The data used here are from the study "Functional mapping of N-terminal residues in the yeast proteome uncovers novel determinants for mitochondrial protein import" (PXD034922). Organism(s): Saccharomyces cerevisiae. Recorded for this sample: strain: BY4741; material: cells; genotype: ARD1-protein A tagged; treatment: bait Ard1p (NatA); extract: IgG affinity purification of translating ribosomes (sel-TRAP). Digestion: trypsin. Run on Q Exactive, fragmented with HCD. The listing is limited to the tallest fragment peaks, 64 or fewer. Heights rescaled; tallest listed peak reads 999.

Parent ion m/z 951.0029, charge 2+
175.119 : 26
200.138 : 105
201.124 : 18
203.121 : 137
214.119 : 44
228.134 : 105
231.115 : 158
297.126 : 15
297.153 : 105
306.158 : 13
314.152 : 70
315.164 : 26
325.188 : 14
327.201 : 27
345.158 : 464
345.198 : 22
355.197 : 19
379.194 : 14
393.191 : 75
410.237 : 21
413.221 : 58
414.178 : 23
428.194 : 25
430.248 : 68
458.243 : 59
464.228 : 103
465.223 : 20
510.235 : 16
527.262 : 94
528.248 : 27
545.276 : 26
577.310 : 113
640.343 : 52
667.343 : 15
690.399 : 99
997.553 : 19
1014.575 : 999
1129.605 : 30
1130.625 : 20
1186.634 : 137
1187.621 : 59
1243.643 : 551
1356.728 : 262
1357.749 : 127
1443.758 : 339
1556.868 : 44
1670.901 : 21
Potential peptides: {"MVNLSLGGDPNLILASMR": "very strong"}
Modified residues: none
Molecular formula: C81H141N23O25S2
Theoretical neutral mass: 1899.9910 Da
Intensity explained: 88%
Bond coverage: 14 of 17
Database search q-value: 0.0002
Protein match: Protein SLF1 (SLF1, Q12034)
Neutral mass: 1899.991 Da
Stretches of unproven order: M1-V2, P10-L12
Ion assignments: 175.119 (y1) | 200.138 (int. NL-CO) | 201.124 (int. LS) | 203.121 (a2) | 214.119 (int. VN) | 228.134 (int. NL) | 231.115 (b2) | 297.153 (int. NLS-H2O) | 306.158 (y2) | 315.164 (int. NLS) | 325.188 (int. PNL) | 327.201 (int. VNL) | 345.158 (b3) | 393.191 (y3) | 430.248 (a4) | 458.243 (b4) | 464.228 (y4) | 527.262 (b5-H2O) | 528.248 (b5-NH3) | 545.276 (b5) | 577.310 (y5) | 640.343 (b6-H2O) | 690.399 (y6) | 997.553 (y9-NH3) | 1014.575 (y9) | 1129.605 (y10) | 1186.634 (y11) | 1243.643 (y12) | 1356.728 (y13) | 1443.758 (y14) | 1670.901 (y16)